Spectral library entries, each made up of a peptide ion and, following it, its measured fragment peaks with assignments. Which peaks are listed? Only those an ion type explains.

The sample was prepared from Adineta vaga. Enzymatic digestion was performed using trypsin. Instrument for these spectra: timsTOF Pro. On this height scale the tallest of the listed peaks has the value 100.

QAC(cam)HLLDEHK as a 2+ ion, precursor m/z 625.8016
284.173 12 y2
413.216 20 y3
480.168 32 b4-17
495.223 8 internal-LDEH
497.194 7 b4
526.256 12 y8^2+
528.244 15 y4
561.775 15 y9^2+
593.258 12 b5-17
616.796 60 precursor-18^2+
617.289 100 precursor-17^2+
641.326 36 y5
705.352 8 b6-18
723.364 11 b6
736.399 11 y6-18
754.408 28 y6
820.385 11 b7-18
821.366 25 b7-17
838.389 11 b7
891.471 31 y7
949.426 7 b8-18
950.406 21 b8-17
967.429 9 b8
Confidence in the match: 99%